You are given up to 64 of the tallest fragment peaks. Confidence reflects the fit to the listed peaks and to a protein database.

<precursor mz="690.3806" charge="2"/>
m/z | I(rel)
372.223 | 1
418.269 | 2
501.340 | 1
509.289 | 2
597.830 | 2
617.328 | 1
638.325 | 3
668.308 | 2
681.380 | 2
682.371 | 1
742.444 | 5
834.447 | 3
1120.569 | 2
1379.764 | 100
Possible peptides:
- K(+57.02)SVHEPVQTGLK 0.80
- (+57.02)-KSVHEPVQTGLK 0.05
- other 0.15
The site of the modification is ambiguous.
From protein: ATP synthase subunit alpha (atpA, B8H5I2) | Location: 141-152 | Neutral mass: 1378.747 Da
Ion assignments (top candidate): 1379.76 (prec+); 742.44 (y7+); 638.33 (b5+); 834.45 (b7+); 1120.57 (b10+); 681.38 (prec-H2O++); 509.29 (b4+); 597.83 (y11++); 418.27 (y4+); 372.22 (b3+); 617.33 (b11++)

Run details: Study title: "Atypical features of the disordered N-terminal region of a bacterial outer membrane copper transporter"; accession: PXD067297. Sample: Caulobacter vibrioides NA1000. Conditions of this sample: strain: NA1000; medium: PYE. Digestion was done with trypsin. Tandem mass spectra were obtained on timsTOF Pro.